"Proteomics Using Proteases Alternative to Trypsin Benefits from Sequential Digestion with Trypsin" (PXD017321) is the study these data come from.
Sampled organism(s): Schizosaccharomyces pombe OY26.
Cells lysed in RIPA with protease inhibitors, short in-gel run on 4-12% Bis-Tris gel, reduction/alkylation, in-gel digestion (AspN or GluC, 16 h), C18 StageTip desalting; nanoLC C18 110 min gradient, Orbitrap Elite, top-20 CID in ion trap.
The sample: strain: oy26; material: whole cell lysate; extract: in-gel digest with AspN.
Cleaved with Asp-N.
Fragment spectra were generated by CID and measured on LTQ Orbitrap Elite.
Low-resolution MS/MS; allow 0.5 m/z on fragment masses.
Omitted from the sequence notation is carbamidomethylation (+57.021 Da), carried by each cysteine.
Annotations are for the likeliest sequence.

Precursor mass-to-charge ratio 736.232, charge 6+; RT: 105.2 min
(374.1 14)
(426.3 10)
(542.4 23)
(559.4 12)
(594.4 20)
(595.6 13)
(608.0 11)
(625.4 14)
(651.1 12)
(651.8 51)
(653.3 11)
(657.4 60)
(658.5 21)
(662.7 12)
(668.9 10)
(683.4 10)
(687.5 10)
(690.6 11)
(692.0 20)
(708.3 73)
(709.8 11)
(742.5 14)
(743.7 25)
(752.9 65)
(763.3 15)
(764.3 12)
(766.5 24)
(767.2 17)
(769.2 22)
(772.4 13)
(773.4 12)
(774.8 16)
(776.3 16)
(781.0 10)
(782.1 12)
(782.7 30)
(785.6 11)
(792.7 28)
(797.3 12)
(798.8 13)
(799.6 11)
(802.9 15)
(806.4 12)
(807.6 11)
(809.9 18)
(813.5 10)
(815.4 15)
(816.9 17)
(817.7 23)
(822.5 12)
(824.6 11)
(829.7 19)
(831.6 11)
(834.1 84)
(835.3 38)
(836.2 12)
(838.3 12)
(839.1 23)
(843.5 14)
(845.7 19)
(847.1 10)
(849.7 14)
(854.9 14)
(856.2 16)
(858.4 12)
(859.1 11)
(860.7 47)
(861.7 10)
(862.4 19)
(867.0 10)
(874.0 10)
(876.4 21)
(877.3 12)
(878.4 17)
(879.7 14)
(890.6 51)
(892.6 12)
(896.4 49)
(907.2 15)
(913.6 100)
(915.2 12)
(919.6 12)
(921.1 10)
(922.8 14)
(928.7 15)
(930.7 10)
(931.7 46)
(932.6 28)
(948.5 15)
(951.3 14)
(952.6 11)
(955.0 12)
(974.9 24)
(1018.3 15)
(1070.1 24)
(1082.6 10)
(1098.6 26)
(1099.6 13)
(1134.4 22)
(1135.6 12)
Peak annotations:
- y6, 772.4
- y15++, 860.7
- y17++ +AA, 931.7
- y24+++, 913.6
- b5, 542.4
- b10, 1082.6
- b6 or y5-H2O, 657.4
Interpretation: DQKAVDAKLLPAIKAIPNMKEYLAASFALSNGDRPHLMKF, probability 0.99
Modified residues: none | Chemical formula: C200H323N53O55S2 | Monoisotopic mass: 4411.3549 Da | Matched intensity: 15% | Backbone bonds with an ion: 6 of 39 | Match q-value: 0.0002 | Protein: Large ribosomal subunit protein eL6 (rpl6, P79071) | Location: 156-195 | Species: Schizosaccharomyces pombe